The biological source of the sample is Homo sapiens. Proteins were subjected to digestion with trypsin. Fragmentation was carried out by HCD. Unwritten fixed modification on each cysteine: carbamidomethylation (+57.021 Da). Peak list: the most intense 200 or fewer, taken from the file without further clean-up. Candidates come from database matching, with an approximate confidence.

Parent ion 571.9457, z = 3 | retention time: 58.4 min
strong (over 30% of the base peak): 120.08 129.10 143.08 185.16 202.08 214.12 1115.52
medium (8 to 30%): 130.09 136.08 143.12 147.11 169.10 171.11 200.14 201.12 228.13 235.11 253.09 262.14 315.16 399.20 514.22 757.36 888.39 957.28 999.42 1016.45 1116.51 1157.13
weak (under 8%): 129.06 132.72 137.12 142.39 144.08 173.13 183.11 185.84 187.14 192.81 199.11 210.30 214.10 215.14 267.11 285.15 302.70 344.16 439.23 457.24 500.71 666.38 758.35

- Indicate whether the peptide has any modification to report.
  Yes, the peptide is modified: carbamylation on the N-terminus.

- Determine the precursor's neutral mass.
  1712.815 Da [(m/z − 1.00728) × 3].

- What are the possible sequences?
  1. (+43.01)-VAASNIVQMKDDHDK [0.99]

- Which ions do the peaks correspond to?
  129.10: y1-H2O, 130.09: y1-NH3, 143.08: b1, 144.08: b1 iso1, 147.11: y1, 200.14: NI-CO internal, 202.08: SN internal, 214.12: b2, 228.13: NI internal, 253.09: DH internal, 262.14: y2, 285.15: b3, 315.16: SNI internal, 344.16: AASN internal, 399.20: y3, 514.22: y4, 888.39: y7, 999.42: y8-NH3, 1016.45: y8, 1115.52: y9